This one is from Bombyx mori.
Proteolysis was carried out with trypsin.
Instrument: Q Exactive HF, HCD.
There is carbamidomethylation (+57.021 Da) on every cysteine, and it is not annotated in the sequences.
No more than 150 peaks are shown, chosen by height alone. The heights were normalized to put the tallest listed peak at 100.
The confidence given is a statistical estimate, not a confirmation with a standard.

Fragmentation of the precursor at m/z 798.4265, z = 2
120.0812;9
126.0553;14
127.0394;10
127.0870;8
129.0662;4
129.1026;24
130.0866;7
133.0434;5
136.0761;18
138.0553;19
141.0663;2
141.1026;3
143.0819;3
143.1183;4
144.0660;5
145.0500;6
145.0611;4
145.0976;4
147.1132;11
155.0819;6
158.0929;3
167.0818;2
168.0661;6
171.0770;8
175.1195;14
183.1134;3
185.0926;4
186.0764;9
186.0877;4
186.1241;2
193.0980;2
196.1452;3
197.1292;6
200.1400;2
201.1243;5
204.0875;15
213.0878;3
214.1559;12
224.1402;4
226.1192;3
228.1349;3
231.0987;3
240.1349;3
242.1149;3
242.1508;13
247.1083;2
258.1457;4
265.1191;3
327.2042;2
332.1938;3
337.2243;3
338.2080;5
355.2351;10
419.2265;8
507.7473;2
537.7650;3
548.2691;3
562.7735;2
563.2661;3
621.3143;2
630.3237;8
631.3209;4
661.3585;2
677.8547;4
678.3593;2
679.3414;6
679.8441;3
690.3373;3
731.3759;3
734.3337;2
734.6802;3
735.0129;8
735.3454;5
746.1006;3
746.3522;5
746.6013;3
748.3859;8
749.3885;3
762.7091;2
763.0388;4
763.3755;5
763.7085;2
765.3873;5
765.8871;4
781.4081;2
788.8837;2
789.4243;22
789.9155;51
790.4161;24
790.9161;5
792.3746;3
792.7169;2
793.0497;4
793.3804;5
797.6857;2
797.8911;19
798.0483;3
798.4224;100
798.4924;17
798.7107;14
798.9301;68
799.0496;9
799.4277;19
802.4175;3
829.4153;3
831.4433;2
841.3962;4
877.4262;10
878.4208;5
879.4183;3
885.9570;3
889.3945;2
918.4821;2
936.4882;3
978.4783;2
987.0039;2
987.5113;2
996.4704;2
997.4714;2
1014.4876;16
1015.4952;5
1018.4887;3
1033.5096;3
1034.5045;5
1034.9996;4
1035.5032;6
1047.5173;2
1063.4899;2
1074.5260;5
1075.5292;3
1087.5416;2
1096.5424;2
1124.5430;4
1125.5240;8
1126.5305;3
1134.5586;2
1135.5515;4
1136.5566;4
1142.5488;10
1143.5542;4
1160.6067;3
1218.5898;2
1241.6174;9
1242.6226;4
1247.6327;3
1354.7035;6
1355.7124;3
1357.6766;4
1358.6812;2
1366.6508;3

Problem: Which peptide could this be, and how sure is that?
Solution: QLLVQHESLESGQK (99%)

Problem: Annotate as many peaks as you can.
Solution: y(1)-H2O = 129.10, y(1)-NH3 = 130.09, y(1) = 147.11, a(2) = 214.16, b(2)-H2O = 224.14, b(2) = 242.15, y(2)-NH3 = 258.15, y(3) = 332.19, b(3)-H2O = 337.22, b(3)-NH3 = 338.21, b(3) = 355.24, y(4) = 419.23, y(9)^2+ = 507.75, y(5) = 548.27, y(10)-H2O^2+ = 562.77, y(10)-NH3^2+ = 563.27, y(11)^2+ = 621.31, y(6) = 661.36, y(12)^2+ = 677.85, y(12)^2+ isotope = 678.36, y(7) = 748.39, y(7) isotope = 749.39, prec-H2O^2+ = 789.42, prec-NH3^2+ = 789.92, prec-NH3^2+ isotope = 790.42, prec-NH3^2+ 2nd isotope = 790.92, prec^2+ = 798.42, prec^2+ isotope = 798.93, prec^2+ 2nd isotope = 799.43, b(7)-NH3 = 831.44, y(8) = 877.43, y(9)-H2O = 996.47, y(9)-H2O isotope = 997.47, y(9) = 1014.49, y(9) isotope = 1015.50, y(10)-H2O = 1124.54, y(10)-NH3 = 1125.52, y(10)-NH3 isotope = 1126.53, y(10) = 1142.55, y(10) isotope = 1143.55, b(10)-NH3 = 1160.61, y(11) = 1241.62, y(11) isotope = 1242.62, b(11)-NH3 = 1247.63, y(12) = 1354.70, y(12) isotope = 1355.71

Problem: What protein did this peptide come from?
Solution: Nesprin-1 (A0A8R2LZE5), residues 937 to 950 (shared; other genes: 8).